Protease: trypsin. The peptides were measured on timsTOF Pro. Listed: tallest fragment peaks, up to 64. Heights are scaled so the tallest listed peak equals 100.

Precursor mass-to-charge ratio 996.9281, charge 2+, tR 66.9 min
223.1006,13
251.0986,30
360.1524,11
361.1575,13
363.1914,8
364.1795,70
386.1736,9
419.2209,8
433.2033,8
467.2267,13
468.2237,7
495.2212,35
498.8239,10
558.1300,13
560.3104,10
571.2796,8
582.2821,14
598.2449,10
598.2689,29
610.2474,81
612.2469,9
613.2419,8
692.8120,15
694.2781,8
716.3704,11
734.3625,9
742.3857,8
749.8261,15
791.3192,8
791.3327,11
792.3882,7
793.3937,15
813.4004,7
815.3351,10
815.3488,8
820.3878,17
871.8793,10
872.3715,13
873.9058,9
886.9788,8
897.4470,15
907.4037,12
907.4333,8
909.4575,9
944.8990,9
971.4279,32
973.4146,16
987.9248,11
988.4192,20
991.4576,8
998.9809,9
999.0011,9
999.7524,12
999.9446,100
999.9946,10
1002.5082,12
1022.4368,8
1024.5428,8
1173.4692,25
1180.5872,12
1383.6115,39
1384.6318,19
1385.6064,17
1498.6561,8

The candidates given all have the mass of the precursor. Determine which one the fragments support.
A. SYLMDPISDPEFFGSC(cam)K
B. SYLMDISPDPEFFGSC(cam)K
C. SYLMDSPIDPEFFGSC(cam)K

A, which is SYLMDPISDPEFFGSC(cam)K.

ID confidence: very high
Fragment assignments:
610.2474 b(5)
364.1795 b(3)
1383.6115 y(12)
495.2212 b(4)
971.4279 y(8)
251.0986 b(2)
598.2689 y(5)
1173.4692 y(10)
988.4192 precursor-NH3²⁺
820.3878 b(7)
749.8261 y(13)²⁺
467.2267 a(4)
987.9248 precursor-H2O²⁺
360.1524 int(LMD)
871.8793 y(15)²⁺
944.8990 y(16)-NH3²⁺
815.3488 y(14)²⁺
907.4333 b(8)
1022.4368 b(9)
1498.6561 y(13)
792.3882 a(7)